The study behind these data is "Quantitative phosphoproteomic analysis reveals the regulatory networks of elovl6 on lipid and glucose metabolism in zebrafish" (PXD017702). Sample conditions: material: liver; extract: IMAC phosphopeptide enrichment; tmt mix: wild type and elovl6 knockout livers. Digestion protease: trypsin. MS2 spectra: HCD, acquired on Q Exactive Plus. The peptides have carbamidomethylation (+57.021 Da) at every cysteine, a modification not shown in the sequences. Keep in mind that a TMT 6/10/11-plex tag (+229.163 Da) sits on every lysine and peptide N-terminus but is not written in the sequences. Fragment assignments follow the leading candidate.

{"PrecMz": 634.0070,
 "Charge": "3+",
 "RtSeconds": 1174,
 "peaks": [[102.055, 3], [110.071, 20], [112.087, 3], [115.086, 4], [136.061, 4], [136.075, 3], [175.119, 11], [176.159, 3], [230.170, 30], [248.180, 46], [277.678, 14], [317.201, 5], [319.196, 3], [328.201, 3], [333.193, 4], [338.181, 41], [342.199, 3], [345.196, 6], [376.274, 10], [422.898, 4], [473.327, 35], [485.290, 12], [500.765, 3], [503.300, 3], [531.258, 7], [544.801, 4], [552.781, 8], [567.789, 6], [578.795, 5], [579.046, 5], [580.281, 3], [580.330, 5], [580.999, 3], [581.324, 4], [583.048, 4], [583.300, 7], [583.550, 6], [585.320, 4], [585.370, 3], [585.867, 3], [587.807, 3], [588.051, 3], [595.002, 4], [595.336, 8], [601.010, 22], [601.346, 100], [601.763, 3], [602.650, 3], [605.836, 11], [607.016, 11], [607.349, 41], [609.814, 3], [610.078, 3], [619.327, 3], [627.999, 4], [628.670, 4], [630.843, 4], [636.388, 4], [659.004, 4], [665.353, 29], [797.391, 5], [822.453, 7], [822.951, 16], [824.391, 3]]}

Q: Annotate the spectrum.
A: 601.346 [prec-H3PO4+++]; 473.327 [y2]; 230.170 [whole tag]; 665.353 [b9-H3PO4++]; 376.274 [y1]; 531.258 [b3]; 345.196 [b1]; 317.201 [a1]; 544.801 [b6++]; 630.843 [b8++]; 636.388 [y8-H3PO4++]; 627.999 [prec-H2O+++]; 102.055 [immonium E]

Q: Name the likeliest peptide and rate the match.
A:
1. DADKAETAS(ph)PK (near certain)

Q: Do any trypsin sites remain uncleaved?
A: Cleavage was missed after K4, for a total of 1.